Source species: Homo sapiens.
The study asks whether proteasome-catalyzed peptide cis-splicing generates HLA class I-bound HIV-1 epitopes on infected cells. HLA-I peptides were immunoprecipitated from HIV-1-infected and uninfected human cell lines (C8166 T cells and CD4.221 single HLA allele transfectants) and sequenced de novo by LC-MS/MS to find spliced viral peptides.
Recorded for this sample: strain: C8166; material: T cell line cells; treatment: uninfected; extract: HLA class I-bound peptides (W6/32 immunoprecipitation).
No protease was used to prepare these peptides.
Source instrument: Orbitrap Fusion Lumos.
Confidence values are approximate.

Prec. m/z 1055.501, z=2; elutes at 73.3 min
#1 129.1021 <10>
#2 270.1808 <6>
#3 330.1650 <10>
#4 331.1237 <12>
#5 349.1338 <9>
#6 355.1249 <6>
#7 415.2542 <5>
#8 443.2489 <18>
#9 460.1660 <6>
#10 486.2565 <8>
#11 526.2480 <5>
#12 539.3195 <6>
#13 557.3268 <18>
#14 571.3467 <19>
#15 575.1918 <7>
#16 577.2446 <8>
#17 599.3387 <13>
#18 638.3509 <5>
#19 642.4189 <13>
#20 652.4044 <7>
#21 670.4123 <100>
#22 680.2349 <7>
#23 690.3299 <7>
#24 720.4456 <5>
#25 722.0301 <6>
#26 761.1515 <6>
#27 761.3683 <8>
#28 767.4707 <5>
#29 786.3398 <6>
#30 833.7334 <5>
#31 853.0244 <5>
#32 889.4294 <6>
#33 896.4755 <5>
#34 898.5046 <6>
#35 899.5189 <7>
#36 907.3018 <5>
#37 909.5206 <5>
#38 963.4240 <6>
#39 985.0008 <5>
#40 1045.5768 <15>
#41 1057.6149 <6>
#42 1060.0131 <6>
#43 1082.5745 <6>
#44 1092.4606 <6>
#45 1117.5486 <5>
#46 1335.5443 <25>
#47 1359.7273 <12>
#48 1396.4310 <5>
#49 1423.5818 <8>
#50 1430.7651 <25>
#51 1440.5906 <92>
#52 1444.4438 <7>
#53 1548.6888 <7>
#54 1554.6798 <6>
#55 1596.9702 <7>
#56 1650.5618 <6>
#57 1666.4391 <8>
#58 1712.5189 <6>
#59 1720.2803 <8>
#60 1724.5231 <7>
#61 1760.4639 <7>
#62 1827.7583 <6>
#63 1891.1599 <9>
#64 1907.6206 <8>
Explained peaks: y3 349.1338; y6 680.2349; y13 1440.5906; b5 557.3268; b6 670.4123; b7 767.4707; b8 898.5046; b9 1045.5768; b12 1359.7273; b13 1430.7651; y3-H2O 331.1237; y4-H2O 460.1660; y5-H2O 575.1918; b5-H2O 539.3195; b6-H2O 652.4044; a6 642.4189; int SEI 330.1650; int SEII 443.2489; int PMFSN 577.2446; int PMFSNL 690.3299
Assignment: VKSEIIPMFSNLASDEQDS, good
Matched intensity: 55%
Measured neutral mass: 2108.987 Da
Order not shown by the fragments: V1-I5, S10-L12, S14-E16, Q17-S19